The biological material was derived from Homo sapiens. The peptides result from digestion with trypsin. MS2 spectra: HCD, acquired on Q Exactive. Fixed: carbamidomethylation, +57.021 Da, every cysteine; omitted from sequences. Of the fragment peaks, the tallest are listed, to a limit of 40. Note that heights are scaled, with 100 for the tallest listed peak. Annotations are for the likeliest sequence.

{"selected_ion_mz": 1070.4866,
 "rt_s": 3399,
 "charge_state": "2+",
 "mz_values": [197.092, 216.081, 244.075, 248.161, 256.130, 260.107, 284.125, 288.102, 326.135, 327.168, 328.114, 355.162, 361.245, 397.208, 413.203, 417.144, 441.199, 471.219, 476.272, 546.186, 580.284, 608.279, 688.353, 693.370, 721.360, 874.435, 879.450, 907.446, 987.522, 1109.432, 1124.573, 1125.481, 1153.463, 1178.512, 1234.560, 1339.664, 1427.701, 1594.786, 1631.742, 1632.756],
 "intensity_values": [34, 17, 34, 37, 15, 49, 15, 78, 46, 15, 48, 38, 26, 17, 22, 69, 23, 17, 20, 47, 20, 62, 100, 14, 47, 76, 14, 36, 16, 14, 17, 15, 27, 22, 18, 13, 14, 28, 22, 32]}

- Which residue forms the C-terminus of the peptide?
  Lysine (K)

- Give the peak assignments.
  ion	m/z
y2	248.161
int. PAS	256.130
a2	260.107
b2	288.102
int. PDD	328.114
y3	361.245
b3	417.144
int. PDDI	441.199
int. PASSGA	471.219
y4	476.272
b4	546.186
y6	688.353
y7	874.435
y8	987.522
y9	1124.573
b11	1153.463
y12	1339.664
y15	1594.786

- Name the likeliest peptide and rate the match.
  [+26.0157]-TCEEPASSGAHIWPDDITK, probability 90%

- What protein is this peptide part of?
  Inactive rhomboid protein 2 (RHBDF2, Q6PJF5), residues 555 to 573.

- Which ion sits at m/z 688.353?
  For m/z 688.353, the assignment is y6: the last 6 residues (PDDITK), charge 1+.

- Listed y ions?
  y2, y3, y4, y6, y7, y8, y9, y12 and y15.